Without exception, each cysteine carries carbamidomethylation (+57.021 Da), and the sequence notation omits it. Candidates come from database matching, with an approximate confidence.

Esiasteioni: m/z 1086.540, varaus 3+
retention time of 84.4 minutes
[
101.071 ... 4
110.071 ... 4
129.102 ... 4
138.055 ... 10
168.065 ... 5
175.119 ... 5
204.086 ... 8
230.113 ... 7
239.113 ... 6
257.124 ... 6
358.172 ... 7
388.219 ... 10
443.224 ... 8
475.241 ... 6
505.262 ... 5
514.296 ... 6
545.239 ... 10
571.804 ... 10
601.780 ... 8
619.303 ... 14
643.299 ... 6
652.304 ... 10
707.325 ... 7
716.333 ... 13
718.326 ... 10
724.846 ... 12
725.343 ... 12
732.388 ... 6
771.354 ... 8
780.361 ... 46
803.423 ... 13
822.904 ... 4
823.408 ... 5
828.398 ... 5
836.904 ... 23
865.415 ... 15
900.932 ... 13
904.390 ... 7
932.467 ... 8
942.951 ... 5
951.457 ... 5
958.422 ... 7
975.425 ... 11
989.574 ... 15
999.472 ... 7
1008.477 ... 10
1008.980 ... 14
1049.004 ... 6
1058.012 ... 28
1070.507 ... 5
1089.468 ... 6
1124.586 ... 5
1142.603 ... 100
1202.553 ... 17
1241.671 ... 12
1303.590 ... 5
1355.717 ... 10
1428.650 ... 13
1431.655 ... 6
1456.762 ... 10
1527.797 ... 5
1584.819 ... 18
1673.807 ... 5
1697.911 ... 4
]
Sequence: HTHVQDGEAGGITQQIGATNVPLEAINEQTK isolated at M+1 0.90
Modified residues: none
Formula: C137H222N42O50
Calculated monoisotopic mass: 3255.6120 Da
Species: Homo sapiens
Order taken from the database: H1-T2, H3-V4, Q5-D6, G7-E8, P22-L23, E28-K31
Matched peaks: 101.071 imm Q; 110.071 imm H; 129.102 y1-H2O; 230.113 internal TQ; 239.113 b2; 257.124 internal QQ; 358.172 internal TQQ; 475.241 b4; 505.262 y4; 545.239 b11++; 571.804 y10++; 601.780 b12++; 619.303 y5; 643.299 b13-H2O++; 652.304 b13++; 707.325 b14-H2O++; 716.333 b14++; 718.326 b6; 732.388 y6; 771.354 b15-H2O++; 780.361 b15++; 803.423 y7; 828.398 b16-NH3++; 836.904 b16++; 865.415 b17++; 900.932 b18++; 904.390 b8; 932.467 y8; 942.951 b19-NH3++; 951.457 b19++; 975.425 b9; 999.472 b20-H2O++; 1008.477 b20++; 1008.980 b20++ isotope; 1049.004 b21-H2O++; 1058.012 b21++; 1089.468 b11; 1124.586 y10-H2O; 1142.603 y10; 1202.553 b12; 1241.671 y11; 1303.590 b13; 1355.717 y12; 1431.655 b14; 1456.762 y13; 1527.797 y14; 1584.819 y15; 1697.911 y16

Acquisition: Organism of origin: Homo sapiens. Cleavage enzyme: trypsin. The data were collected using HCD fragmentation.